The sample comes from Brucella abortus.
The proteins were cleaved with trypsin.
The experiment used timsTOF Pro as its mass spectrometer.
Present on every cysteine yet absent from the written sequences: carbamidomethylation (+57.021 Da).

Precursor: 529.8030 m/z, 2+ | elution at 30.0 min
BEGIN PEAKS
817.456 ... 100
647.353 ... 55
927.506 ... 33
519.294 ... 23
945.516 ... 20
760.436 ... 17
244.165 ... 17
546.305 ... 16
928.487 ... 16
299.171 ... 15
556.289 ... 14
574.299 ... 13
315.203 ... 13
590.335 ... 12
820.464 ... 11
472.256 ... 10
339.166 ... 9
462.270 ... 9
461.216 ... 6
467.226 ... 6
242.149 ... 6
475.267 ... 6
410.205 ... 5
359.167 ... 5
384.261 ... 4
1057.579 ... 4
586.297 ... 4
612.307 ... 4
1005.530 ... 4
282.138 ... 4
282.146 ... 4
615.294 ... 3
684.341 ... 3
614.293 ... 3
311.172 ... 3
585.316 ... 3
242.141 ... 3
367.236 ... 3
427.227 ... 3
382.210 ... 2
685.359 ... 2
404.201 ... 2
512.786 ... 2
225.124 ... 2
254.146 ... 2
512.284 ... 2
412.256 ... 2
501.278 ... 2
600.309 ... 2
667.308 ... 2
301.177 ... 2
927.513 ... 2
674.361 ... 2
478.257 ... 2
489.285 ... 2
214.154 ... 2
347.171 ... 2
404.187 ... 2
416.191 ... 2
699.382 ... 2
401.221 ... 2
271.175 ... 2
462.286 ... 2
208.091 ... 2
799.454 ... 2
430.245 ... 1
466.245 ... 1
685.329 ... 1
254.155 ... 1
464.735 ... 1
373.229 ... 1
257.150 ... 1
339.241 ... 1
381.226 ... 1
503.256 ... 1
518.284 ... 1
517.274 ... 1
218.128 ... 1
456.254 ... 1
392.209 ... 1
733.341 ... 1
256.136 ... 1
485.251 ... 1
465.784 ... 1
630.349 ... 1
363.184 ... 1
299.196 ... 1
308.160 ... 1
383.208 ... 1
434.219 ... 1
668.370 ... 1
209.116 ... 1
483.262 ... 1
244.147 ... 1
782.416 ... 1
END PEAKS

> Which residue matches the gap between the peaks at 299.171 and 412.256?
The peaks are 113.085 apart, matching leucine or isoleucine (L/I) with residue mass 113.084.

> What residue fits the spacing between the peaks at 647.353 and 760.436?
The spacing of 113.083 matches leucine or isoleucine (L/I), whose residue mass is 113.084.

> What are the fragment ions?
214.154 a2, 225.124 b2-NH3, 242.149 b2, 244.165 y2, 271.175 a3, 282.146 b3-NH3, 299.171 b3, 315.203 y3, 347.171 int AGFA, 384.261 a4, 412.256 b4, 462.270 y4, 519.294 y5, 590.335 y6, 647.353 y7, 760.436 y8, 817.456 y9, 928.487 y10-NH3, 945.516 y10

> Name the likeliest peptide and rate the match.
IQGLGAGFAPK (firm)

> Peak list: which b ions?
b2, b3 and b4.

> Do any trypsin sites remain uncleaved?
No missed cleavages.

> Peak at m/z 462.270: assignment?
The m/z 462.270 peak is y4, meaning the last 4 residues (FAPK), charge 1+.